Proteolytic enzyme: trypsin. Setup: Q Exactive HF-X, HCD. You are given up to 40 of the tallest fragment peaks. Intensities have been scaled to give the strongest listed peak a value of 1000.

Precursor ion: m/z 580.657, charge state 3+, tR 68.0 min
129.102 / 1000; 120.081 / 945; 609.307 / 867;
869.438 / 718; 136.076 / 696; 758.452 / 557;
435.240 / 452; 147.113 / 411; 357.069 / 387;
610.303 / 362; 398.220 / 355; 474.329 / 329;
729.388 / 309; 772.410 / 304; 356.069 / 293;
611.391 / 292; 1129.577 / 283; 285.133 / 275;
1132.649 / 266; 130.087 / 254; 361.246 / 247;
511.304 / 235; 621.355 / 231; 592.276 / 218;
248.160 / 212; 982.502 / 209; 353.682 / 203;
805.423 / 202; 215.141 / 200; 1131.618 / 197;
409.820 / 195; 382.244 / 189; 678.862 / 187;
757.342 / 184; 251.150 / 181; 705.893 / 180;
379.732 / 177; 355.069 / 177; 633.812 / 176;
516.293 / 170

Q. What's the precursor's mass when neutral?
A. Taking the proton mass 1.00728 off the m/z and then multiplying by 3 gives 1738.949 Da.

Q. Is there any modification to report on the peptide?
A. Yes, the peptide carries oxidation on M4.

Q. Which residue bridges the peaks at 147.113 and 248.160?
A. Gap: 101.047 | Match: threonine (T) | Residue mass: 101.048

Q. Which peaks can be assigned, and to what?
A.
147.113  y1
248.160  y2
361.246  y3
474.329  y4
611.391  y5
758.452  y6
379.732  y6²⁺
609.307  b5
353.682  b6²⁺
869.438  b7
982.502  b8
1129.577  b9
633.812  b10²⁺
129.102  y1-H2O
130.087  y1-NH3
382.244  b4-CH4SO
592.276  b5-NH3
805.423  b7-CH4SO
251.150  int(HI)
285.133  int(FH)
398.220  int(IFH)
511.304  int(IFHI)
120.081  immonium F
136.076  immonium Y

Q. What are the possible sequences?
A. KGLM(ox)YPYIFHILTK 0.99